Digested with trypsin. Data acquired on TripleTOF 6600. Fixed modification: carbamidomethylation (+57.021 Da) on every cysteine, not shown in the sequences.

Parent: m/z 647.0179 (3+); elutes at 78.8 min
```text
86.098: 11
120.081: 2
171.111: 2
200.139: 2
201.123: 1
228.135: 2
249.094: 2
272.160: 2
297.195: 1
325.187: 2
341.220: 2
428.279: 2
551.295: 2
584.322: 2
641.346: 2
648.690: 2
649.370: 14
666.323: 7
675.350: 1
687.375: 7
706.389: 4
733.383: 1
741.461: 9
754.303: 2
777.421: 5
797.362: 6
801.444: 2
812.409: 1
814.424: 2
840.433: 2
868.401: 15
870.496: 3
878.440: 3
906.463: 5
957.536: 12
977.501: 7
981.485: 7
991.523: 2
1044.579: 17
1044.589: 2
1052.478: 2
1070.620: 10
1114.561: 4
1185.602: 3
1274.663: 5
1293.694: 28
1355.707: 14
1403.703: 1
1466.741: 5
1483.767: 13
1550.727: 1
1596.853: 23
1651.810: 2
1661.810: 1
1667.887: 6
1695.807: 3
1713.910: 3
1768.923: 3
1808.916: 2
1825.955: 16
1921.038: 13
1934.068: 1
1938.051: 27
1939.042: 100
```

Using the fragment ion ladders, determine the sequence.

For precursor m/z 647.0179 and charge 3+: neutral mass 1938.032 Da.

y ladder, read from the C-terminal end, beginning with water plus a proton (19.018):
y 649.370: +630.352 = an unread stretch
y 706.389: +57.019 = G
y 777.421: +71.032 = A
y 906.463: +129.042 = E
y 977.501: +71.038 = A
y 1114.561: +137.060 = H
y 1185.602: +71.041 = A
y 1355.707: +170.105 = maybe A + V, or G + L/I; order not shown
y 1483.767: +128.060 = Q
y 1596.853: +113.086 = L/I
y 1667.887: +71.034 = A
y 1768.923: +101.036 = T
y 1825.955: +57.032 = G
Mass difference, last y ion to MH+: 113.08 = L/I

b series, read from the N-terminus, beginning at a proton (1.007):
b2 171.111: +170.104 = maybe A + V, or G + L/I; order not shown
b3 272.160: +101.049 = T

Together the steps give LGTALQ{170.105}AHAEAG{630.352}, with each open stretch written as its mass. Leu and Ile weigh the same, so both are written L.

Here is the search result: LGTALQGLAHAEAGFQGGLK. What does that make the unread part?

Gap 170.105 -> GL (170.106)
Gap 630.352 -> FQGGLK (630.349)
Total: 1938.032 Da calculated, 1938.032 Da from the precursor.

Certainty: 99%
Ion assignments: immonium L/I = 86.098, immonium F = 120.081, b_2 = 171.111, int. GGL = 228.135, b_3 = 272.160, y_6++ = 325.187, p-NH3+++ = 641.346, y_6 = 649.370, y_7 = 706.389, y_15-H2O++ = 733.383, y_8 = 777.421, b_18++ = 840.433, y_9 = 906.463, y_10 = 977.501, y_11 = 1114.561, y_12 = 1185.602, y_14 = 1355.707, y_15-NH3 = 1466.741, y_15 = 1483.767, y_16 = 1596.853, y_17 = 1667.887, y_18 = 1768.923, y_19-NH3 = 1808.916, y_19 = 1825.955, p = 1939.042